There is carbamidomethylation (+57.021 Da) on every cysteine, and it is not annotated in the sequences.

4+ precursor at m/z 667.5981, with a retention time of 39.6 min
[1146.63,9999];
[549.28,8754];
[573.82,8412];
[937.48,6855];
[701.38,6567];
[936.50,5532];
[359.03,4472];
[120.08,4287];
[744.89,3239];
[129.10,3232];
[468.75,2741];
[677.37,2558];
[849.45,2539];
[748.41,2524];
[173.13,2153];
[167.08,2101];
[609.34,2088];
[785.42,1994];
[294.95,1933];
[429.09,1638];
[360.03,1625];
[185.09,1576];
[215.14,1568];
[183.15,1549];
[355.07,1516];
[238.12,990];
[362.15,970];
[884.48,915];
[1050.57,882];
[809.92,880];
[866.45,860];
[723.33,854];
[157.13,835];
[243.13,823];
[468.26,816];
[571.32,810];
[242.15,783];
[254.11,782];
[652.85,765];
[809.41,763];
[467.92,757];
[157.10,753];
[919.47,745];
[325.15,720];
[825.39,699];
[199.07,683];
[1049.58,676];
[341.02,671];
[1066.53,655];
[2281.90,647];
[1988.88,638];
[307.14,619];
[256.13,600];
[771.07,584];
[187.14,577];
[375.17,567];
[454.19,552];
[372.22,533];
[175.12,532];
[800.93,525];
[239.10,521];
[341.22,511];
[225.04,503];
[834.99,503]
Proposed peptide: ITKDSSSFALESPSAPISTAKPNYR - 99%
PTMs: none
Elemental formula: C117H187N31O40
Bonds covered: 15 of 24
Source protein: Pro-interleukin-16 (IL16, Q14005)
Organism: Homo sapiens
Neutral mass: 2666.363 Da
Marked peaks: 120.08: imm(F); 157.10: internal SP-CO; 167.08: internal SP-H2O; 175.12: y1; 185.09: internal SP; 187.14: a2; 215.14: b2; 238.12: internal PSA-H2O; 243.13: internal LE; 256.13: internal PSA; 375.17: internal PNY; 467.92: y13 3+; 468.75: y8 2+; 549.28: y4; 573.82: y10 2+; 609.34: y11 2+; 652.85: y12 2+; 677.37: y5; 701.38: y13 2+; 744.89: y14 2+; 748.41: y6; 809.41: y15 2+; 809.92: y15 2+ isotope; 849.45: y7; 866.45: b17 2+; 919.47: y8-NH3; 936.50: y8; 937.48: b9; 1049.58: y9; 1146.63: y10

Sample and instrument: The sample derives from Homo sapiens. Precursors were fragmented using HCD.